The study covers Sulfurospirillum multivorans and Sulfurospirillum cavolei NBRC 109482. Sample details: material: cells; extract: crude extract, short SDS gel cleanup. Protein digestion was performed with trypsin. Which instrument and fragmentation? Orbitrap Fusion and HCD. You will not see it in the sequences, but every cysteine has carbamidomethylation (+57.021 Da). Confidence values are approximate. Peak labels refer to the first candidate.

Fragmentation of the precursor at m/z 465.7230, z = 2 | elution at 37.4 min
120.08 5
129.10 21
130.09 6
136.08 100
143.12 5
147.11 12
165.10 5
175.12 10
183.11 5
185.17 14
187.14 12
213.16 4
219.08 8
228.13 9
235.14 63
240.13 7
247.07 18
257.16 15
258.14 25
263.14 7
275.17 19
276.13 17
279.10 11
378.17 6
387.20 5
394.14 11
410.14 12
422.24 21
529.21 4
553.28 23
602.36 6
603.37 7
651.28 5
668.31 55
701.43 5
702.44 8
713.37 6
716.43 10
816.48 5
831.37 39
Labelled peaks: imm F 120.08; y(1)-H2O+ 129.10; y(1)-NH3+ 130.09; imm Y 136.08; y(1)+ 147.11; internal DM-CO 219.08; a(2)+ 235.14; internal DM 247.07; y(2)-H2O+ 257.16; y(2)-NH3+ 258.14; b(2)+ 263.14; y(2)+ 275.17; internal FQ 276.13; internal YD 279.10; b(3)+ 378.17; internal DMF 394.14; internal YDM 410.14; y(3)+ 422.24; y(4)+ 553.28; y(5)-NH3+ 651.28; y(5)+ 668.31; y(6)+ 831.37
Possible peptides:
1) VYDMFQK, probability 0.99
Modified residues: none; Theoretical neutral mass: 929.4317 Da; Precursor error: -0.3 ppm; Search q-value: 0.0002; Protein match: Ribonucleoside-diphosphate reductase subunit beta (nrdB, A0AA86AIW3); Residues: 248-254; Taxon: Sulfurospirillum multivorans; Precursor neutral mass: 929.431 Da; Order not shown by the fragments: none